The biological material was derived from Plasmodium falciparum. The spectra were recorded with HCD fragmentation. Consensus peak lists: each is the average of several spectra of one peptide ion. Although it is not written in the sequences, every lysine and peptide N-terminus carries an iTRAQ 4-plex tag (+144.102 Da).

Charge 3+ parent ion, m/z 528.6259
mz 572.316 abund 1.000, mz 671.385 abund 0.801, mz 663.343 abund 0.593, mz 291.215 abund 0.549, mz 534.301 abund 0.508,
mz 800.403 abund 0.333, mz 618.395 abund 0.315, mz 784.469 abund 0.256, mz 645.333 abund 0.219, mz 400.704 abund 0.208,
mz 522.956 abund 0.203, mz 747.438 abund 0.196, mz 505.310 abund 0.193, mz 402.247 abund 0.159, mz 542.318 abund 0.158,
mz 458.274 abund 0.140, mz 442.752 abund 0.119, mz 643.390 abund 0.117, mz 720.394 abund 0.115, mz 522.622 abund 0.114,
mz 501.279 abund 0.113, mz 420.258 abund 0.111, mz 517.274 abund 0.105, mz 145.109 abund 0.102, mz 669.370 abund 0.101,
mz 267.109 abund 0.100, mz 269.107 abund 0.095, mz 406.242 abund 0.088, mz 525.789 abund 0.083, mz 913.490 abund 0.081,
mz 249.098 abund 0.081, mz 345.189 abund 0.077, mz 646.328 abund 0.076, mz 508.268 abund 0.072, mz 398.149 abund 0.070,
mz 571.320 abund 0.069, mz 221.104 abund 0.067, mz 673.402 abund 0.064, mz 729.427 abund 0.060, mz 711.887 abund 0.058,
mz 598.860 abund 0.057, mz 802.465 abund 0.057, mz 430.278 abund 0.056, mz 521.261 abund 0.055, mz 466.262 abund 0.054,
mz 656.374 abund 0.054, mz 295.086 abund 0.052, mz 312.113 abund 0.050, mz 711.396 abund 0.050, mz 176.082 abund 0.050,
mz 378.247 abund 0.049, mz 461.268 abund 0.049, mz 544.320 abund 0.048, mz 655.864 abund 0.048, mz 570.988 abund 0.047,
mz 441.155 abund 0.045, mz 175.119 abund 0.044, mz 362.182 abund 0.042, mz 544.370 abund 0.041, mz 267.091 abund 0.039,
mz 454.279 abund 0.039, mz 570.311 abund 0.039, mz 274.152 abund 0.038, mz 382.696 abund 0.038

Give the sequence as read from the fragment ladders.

The uncharged mass of the precursor at m/z 528.6259 (3+) is 1582.856 Da.

y ladder, read from the C-terminal end, beginning with water plus a proton (19.018):
y1 291.215: +272.197 = K(+144.10)
y2 420.258: +129.043 = E
y3 534.301: +114.043 = N
y4 663.343: +129.042 = E
y5 800.403: +137.060 = H
y6 913.490: +113.087 = L/I
Taking the last y ion from MH+ leaves 670.37 = an unread stretch

b series, N-terminal end first, starting from the mass of a proton (1.007):
b1 274.152: +273.145 = E with the terminal +144.10
b2 345.189: +71.037 = A
b3 458.274: +113.085 = L/I
b4 572.316: +114.042 = N
b5 671.385: +99.069 = V
b6 784.469: +113.084 = L/I

EALNVLHENEK is the matched peptide, and its calculated mass is 1582.856 Da. Note that the steps do not separate L from I.

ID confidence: 99%
Fragment matches: 291.215 y1, 420.258 y2, 534.301 y3, 663.343 y4, 800.403 y5, 400.704 y5(2+), 913.490 y6, 655.864 y10(2+), 274.152 b1, 345.189 b2, 458.274 b3, 572.316 b4, 671.385 b5, 784.469 b6, 461.268 b7(2+), 525.789 b8(2+), 402.247 y2-H2O, 517.274 y3-NH3, 645.333 y4-H2O, 430.278 a3, 544.320 a4, 643.390 a5, 522.622 precursor-H2O(3+), 522.956 precursor-NH3(3+), 249.098 int(HE-H2O), 267.109 int(HE), 145.109 intact tag, 646.328 y4-H2O 13C, 656.374 y10(2+) 13C